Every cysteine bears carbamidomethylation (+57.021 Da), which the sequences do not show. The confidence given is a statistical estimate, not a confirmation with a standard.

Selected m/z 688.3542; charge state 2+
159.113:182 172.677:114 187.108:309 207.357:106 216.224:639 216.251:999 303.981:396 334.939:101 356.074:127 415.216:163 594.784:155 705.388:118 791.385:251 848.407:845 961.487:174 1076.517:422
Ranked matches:
- SVIDLGGCSGALAR: 90%
Modified residues: only the fixed ones; Elemental formula: C56H98N18O20S; Monoisotopic mass: 1374.6925 Da; Precursor mass error: +0.9 ppm; Intensity explained: 46%; Backbone bonds with an ion: 5 of 13; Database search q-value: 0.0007; Protein match: Acetylserotonin O-methyltransferase (asmt2, A3KNM1); Organism: Danio rerio; Measured neutral mass: 1374.694 Da; Stretches of unproven order: S1-V2, G7-R14
Fragment ions: 791.385 (y8+); 848.407 (y9+ +G); 961.487 (y10+ +L); 1076.517 (y11+ +D); 187.108 (b2+ +SV); 415.216 (b4+ +ID); 159.113 (a2+)

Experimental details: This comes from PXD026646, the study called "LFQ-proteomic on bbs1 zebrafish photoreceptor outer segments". Sample origin: Danio rerio. Protein cleavage by trypsin. Recorded with HCD fragmentation (instrument: Q Exactive HF).